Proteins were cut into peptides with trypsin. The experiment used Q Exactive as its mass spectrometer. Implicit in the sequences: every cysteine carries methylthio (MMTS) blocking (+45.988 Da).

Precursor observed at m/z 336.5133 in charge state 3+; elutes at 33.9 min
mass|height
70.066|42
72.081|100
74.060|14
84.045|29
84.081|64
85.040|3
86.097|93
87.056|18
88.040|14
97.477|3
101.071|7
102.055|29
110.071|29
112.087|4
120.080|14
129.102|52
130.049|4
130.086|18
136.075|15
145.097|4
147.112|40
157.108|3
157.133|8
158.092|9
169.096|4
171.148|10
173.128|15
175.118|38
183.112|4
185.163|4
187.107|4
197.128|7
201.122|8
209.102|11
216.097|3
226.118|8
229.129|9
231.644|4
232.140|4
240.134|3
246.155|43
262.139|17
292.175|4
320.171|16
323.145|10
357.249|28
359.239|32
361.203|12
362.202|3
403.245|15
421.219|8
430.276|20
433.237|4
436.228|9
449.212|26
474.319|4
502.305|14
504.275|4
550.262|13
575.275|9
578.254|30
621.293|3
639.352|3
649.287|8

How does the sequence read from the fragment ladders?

Neutral mass 1006.518 Da (precursor m/z 336.5133, 3+).

From a start of water plus a proton (19.018), the y ions read from the C-terminal end:
y1 175.118: +156.100 = R
y2 246.155: +71.037 = A
y3 359.239: +113.084 = L/I
y4 430.276: +71.037 = A
Beyond the last y ion, up to the whole peptide (MH+): 577.25 = a stretch that the mass alone does not identify

b series from the N-terminal end, starting value H+ (1.007):
b2 320.171: +319.164 = possibly R + Y (order not shown)
b3 449.212: +129.041 = E
b4 578.254: +129.042 = E
b5 649.287: +71.033 = A
Step from the last b ion to MH+ less water: 340.23 = a stretch that the mass alone does not identify

Putting the steps together: <gap 319.164>EEALAR. This is not a full sequence. I and L are not distinguished.

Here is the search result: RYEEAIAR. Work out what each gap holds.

RY accounts for the 319.164 gap (calc. 319.164).
Total: 1006.520 Da calculated, 1006.518 Da from the precursor.

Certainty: high, 99%
Fragment assignments:
m/z 175.118: y1
m/z 246.155: y2
m/z 359.239: y3
m/z 430.276: y4
m/z 320.171: b2
m/z 449.212: b3
m/z 578.254: b4
m/z 649.287: b5
m/z 157.108: y1-H2O
m/z 158.092: y1-NH3
m/z 229.129: y2-NH3
m/z 292.175: a2
m/z 421.219: a3
m/z 550.262: a4
m/z 621.293: a5
m/z 84.045: E-H2O immonium
m/z 86.097: L/I immonium
m/z 102.055: E immonium
m/z 112.087: R-NH3 immonium
m/z 136.075: Y immonium